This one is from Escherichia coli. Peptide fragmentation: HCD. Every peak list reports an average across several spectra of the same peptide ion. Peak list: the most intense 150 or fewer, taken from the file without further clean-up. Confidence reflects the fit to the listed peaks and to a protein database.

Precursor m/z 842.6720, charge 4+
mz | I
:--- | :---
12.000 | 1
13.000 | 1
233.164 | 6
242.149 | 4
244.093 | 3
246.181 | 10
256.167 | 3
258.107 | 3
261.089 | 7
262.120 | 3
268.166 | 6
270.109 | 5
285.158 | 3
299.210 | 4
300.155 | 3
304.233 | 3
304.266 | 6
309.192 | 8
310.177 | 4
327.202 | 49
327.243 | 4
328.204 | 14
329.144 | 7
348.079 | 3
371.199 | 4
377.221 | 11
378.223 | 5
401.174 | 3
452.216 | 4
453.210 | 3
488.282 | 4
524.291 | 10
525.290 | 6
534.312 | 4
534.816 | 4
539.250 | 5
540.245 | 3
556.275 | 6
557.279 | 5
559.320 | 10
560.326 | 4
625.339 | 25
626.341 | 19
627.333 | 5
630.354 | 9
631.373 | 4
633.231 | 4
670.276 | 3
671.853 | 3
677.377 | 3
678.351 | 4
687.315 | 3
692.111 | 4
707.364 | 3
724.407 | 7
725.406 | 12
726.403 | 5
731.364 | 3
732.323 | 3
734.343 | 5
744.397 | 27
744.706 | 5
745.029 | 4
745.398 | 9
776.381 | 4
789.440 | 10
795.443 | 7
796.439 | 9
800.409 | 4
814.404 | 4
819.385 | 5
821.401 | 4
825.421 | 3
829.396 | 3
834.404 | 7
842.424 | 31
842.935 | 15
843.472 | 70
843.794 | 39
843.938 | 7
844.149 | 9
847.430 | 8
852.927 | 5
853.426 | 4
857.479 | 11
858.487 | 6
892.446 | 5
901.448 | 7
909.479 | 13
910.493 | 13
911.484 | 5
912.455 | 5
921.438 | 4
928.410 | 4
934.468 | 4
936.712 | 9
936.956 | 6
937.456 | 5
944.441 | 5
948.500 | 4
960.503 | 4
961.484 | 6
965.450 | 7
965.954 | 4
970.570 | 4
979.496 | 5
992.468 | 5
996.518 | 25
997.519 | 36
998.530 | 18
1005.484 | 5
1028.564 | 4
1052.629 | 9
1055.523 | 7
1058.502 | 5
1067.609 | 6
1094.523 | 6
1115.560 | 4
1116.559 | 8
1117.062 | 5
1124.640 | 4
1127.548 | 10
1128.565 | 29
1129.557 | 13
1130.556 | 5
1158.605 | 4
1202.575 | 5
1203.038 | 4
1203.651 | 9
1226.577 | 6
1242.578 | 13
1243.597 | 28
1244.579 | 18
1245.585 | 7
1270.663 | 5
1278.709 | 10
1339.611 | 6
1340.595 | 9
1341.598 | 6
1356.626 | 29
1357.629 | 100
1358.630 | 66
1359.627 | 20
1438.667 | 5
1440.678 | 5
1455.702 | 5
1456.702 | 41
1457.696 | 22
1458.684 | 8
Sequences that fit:
1. AIGLGFSLRHGN[Deamidated]ETTKN[Deamidated]LVN[Deamidated]DMSNAVTFMVK (probable, 85%)
2. AIGLGFSLRHGN[Deamidated]ETTKN[Deamidated]LVNDMSN[Deamidated]AVTFMVK (unlikely, 10%)
The fragments leave the site open.
Share of listed intensity explained: 37%
Bonds covered: 14 of 30
Assigned peaks (top candidate): [(242.149, "b3"), (246.181, "y2"), (285.158, "NAV internal"), (377.221, "y3"), (378.223, "y3 13C"), (524.291, "y4"), (525.290, "y4 13C"), (559.320, "b6"), (560.326, "b6 13C"), (625.339, "y5"), (626.341, "y5 13C"), (724.407, "y6"), (776.381, "y14-H2O 2+"), (795.443, "y7"), (892.446, "y8-NH3"), (909.479, "y8"), (910.493, "y8 13C"), (911.484, "y8 13C2"), (979.496, "y9-NH3"), (996.518, "y9"), (997.519, "b19-NH3 2+"), (1127.548, "y10"), (1242.578, "y11"), (1339.611, "y12-H2O"), (1340.595, "y12-NH3"), (1341.598, "y12-NH3 13C"), (1357.629, "y12"), (1358.630, "y12 13C"), (1359.627, "y12 13C2"), (1438.667, "y13-H2O"), (1456.702, "y13"), (1457.696, "y13 13C"), (1458.684, "y13 13C2")]